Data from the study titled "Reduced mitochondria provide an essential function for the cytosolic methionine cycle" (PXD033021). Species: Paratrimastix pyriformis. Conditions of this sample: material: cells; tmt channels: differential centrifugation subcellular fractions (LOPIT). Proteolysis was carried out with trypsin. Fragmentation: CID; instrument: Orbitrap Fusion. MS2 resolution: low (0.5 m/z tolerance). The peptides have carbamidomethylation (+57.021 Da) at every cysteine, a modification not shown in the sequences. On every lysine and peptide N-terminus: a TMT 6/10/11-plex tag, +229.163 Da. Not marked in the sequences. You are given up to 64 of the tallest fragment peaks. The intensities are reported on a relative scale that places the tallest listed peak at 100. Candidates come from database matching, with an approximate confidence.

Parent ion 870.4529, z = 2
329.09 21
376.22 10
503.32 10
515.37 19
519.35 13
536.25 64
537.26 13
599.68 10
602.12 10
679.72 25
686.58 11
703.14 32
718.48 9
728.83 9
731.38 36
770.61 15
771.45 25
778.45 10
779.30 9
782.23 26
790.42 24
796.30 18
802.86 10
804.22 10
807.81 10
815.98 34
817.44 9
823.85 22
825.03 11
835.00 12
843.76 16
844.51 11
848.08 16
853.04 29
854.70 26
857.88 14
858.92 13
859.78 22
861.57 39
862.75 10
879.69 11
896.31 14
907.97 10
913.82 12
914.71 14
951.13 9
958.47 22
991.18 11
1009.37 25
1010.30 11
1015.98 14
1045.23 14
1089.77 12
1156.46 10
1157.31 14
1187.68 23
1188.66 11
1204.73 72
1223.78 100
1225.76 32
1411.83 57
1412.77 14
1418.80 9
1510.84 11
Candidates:
* VWSELNMDTLFR (99%)
Modified residues: only the fixed ones; Elemental formula: C76[13C]4H123N18[15N]O22S; Error: -0.2 ppm; Intensity explained: 40%; From protein: Checkpoint protein (PAPYR_9557, A0ABQ8UCU4); Residues: 49-60; Species: Paratrimastix pyriformis; Neutral mass: 1738.891 Da; Order not fixed by the main ion series: M7-D8, T9-L10, F11-R12
Peak assignments: 329.09 b1+, 515.37 b2+, 519.35 y4-NH3+, 536.25 y4+, 537.26 y4+ iso1, 602.12 b3+, 731.38 b4+, 782.23 y6+, 844.51 b5+, 861.57 p-H2O++, 896.31 y7+, 958.47 b6+, 1009.37 y8+, 1010.30 y8+ iso1, 1204.73 b8+, 1225.76 y10+, 1411.83 y11+, 1412.77 y11+ iso1, 1418.80 b10+